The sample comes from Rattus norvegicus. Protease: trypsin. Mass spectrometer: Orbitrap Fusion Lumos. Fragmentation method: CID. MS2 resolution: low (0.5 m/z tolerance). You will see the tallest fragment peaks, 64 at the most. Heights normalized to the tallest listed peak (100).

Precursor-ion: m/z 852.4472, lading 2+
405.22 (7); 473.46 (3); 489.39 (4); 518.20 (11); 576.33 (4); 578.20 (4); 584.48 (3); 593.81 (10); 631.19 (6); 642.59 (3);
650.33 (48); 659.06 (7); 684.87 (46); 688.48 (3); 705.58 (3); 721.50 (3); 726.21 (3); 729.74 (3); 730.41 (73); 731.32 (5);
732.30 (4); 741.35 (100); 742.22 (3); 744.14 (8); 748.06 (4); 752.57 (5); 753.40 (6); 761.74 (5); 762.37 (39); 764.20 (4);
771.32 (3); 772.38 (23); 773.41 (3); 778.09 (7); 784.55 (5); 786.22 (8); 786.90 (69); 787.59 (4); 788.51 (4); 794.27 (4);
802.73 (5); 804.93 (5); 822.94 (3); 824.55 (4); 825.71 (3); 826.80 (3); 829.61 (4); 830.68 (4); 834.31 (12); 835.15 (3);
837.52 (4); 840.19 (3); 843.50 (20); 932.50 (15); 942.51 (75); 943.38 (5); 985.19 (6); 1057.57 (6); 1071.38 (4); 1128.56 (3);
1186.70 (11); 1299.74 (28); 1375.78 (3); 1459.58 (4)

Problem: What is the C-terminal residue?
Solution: Leucine or isoleucine [L/I].

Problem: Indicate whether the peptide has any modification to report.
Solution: Yes, the following: a TMT 6/10/11-plex tag on the N-terminus, carbamidomethylation on C2 and carbamidomethylation on C11.

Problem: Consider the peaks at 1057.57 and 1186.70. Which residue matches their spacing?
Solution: Peak-to-peak difference 129.13; matches glutamate (E), residue mass 129.04.

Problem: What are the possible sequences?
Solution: [TMT6plex]-VC[Carbamidomethyl]SPVAVDELC[Carbamidomethyl]LL - very strong

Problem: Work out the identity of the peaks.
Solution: y3 at 405.22, y4 at 518.20, y6 at 762.37, y8 at 932.50, y10 at 1128.56, y12 at 1375.78, b2 at 489.39, b3 at 576.33, b5 at 772.38, b7 at 942.51, b8 at 1057.57, b9 at 1186.70, b10 at 1299.74, b11 at 1459.58, b5+i at 773.41, b7+i at 943.38

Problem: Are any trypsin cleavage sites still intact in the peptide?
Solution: There are none.

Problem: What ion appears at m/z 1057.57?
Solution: The ion b8 gives the peak at m/z 1057.57; it corresponds to the first 8 residues (VCSPVAVD), charge 1+.

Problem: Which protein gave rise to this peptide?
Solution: Transmembrane glycoprotein NMB (Gpnmb, Q6P7C7), residues 442 to 454.